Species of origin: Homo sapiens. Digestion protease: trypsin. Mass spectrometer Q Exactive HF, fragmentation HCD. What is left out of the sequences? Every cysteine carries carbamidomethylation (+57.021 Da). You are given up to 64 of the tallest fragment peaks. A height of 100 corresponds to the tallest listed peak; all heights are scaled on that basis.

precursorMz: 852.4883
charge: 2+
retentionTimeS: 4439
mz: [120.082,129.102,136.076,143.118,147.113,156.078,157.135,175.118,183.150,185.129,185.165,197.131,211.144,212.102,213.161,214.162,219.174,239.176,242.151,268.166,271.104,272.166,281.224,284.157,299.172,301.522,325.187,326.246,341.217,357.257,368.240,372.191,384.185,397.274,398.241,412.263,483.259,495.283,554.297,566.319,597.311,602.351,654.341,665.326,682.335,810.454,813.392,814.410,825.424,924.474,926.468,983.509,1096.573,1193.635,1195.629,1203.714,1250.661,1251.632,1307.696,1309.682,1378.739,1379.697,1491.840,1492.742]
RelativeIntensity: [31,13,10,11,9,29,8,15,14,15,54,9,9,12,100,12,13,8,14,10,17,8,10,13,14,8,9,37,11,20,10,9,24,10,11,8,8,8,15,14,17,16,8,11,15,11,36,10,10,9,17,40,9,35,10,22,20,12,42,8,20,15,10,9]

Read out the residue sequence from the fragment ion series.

For the precursor at m/z 852.4883 in charge state 2+, the neutral mass is 1702.962 Da.

The y ladder begins at 19.018 (water plus a proton) and is read from the C-terminus:
y1 156.078: +137.060 = H
y2 271.104: +115.026 = D
y3 384.185: +113.081 = L/I
y4 483.259: +99.074 = V
y5 554.297: +71.038 = A
y7 813.392: +259.095 = tentatively C(+57.02) + V, or M + Q, order unknown
y8 926.468: +113.076 = L/I
y9 983.509: +57.041 = G
y10 1096.573: +113.064 = L/I
y11 1193.635: +97.062 = P
y12 1250.661: +57.026 = G
y13 1307.696: +57.035 = G
y14 1378.739: +71.043 = A
Step from the last y ion to MH+: 325.23 = a gap, left open

Beginning at a proton (1.007), read the b ions from the N-terminus:
b2 213.161: +212.154 = tentatively L/I + V, order unknown
b3 326.246: +113.085 = L/I
b4 397.274: +71.028 = A

Together the steps give (212.154 Da)LAGGPLGL(259.095 Da)AVLDH, with each open stretch written as its mass. L = Leu or Ile.

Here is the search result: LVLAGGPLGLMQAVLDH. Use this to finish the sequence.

LV accounts for the 212.154 gap (calc. 212.152).
MQ accounts for the 259.095 gap (calc. 259.099).
Calculated mass 1702.944 Da; observed 1702.962 Da.

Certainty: near certain, 99%
Fragment ions: 156.08 -> y1, 157.14 -> internal LA-CO, 183.15 -> internal PL-CO, 185.13 -> internal LA, 185.17 -> a2, 211.14 -> internal PL, 212.10 -> internal GGP, 213.16 -> b2, 242.15 -> internal LAG, 268.17 -> internal GPL, 271.10 -> y2, 299.17 -> internal QAV, 325.19 -> internal GGPL, 326.25 -> b3, 341.22 -> internal VLAG, 384.19 -> y3, 397.27 -> b4, 483.26 -> y4, 554.30 -> y5, 597.31 -> y11^2+, 654.34 -> y13^2+, 665.33 -> y6-NH3, 813.39 -> y7, 926.47 -> y8, 983.51 -> y9, 1096.57 -> y10, 1193.64 -> y11, 1203.71 -> b13-H2O, 1250.66 -> y12, 1307.70 -> y13, 1378.74 -> y14